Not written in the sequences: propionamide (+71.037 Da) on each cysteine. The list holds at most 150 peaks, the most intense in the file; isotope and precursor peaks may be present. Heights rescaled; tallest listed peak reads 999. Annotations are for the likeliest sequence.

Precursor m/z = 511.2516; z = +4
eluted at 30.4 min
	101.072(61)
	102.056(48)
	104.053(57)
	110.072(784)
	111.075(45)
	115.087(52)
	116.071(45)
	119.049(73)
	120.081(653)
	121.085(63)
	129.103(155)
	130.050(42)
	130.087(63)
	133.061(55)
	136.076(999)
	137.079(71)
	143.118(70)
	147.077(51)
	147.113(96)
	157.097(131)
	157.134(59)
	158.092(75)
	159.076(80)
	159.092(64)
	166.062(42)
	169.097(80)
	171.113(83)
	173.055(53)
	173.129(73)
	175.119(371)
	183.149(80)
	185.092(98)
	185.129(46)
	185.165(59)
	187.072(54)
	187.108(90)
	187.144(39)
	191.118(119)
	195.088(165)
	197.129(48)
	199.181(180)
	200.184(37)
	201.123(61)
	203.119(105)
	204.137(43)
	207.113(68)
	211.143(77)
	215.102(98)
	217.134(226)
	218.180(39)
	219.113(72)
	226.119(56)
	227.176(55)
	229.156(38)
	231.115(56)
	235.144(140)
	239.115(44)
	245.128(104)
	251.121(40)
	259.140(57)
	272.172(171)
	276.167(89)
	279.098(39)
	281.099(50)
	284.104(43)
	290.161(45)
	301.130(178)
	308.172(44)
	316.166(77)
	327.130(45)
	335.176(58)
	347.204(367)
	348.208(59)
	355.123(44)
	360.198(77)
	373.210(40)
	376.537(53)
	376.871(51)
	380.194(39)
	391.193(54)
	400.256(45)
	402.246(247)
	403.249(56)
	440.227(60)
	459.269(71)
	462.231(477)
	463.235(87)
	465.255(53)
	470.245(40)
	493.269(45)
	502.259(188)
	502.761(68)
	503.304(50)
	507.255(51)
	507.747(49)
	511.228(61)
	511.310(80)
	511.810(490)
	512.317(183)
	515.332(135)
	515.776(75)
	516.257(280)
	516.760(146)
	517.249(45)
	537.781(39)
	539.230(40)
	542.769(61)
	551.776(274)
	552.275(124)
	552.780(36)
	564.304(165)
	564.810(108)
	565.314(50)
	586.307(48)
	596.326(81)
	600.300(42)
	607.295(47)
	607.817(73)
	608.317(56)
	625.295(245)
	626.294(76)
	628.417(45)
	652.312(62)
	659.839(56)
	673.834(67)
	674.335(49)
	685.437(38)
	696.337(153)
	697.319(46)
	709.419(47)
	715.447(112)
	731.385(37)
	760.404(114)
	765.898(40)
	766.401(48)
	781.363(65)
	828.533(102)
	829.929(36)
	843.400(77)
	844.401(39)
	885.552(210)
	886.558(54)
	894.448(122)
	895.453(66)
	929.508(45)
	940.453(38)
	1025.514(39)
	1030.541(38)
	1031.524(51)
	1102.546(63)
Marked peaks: 175.119 y1 | 276.167 y2 | 347.204 y3 | 462.231 y4 | 625.295 y5 | 696.337 y6 | 843.400 y7 | 940.453 y8 | 301.130 b2 | 781.363 b6 | 894.448 b7 | 516.257 b8++ | 1102.546 b9 | 551.776 b9++ | 600.300 b10++ | 673.834 b11++ | 158.092 y1-NH3 | 259.140 y2-NH3 | 507.255 b8-H2O++ | 542.769 b9-H2O++ | 159.076 int DA-CO | 169.097 int AP | 187.072 int DA | 191.118 int FA-CO | 217.134 int PF-CO | 219.113 int FA | 239.115 int HT | 245.128 int PF | 279.098 int YD | 316.166 int APF | 380.194 int HIE | 102.056 imm(E) | 110.072 imm(H) | 120.081 imm(F) | 136.076 imm(Y) | 111.075 imm(H) isotope | 121.085 imm(F) isotope | 137.079 imm(Y) isotope | 348.208 y3 isotope | 463.235 y4 isotope | 516.760 b8++ isotope | 552.275 b9++ isotope | 552.780 b9++ 2nd isotope | 626.294 y5 isotope | 674.335 b11++ isotope | 844.401 y7 isotope | 895.453 b7 isotope
Peptide matches: {"YHTHIELHAPFAYDATR": "almost certain"}
Modified residues: none | Calculated mass: 2040.9806 Da | Matched intensity: 49% | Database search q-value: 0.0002 | Observed mass: 2040.977 Da | Residues whose order the peaks leave open: Y1-H2, T3-E6
Looks chimeric with: HGLSALLVGR/2 at m/z 511.81, with 195.088 b2 | 308.172 b3 | 628.417 y6 | 715.447 y7 | 828.533 y8 | 885.552 y9

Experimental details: Protein digestion was performed with trypsin. Recorded on Q Exactive.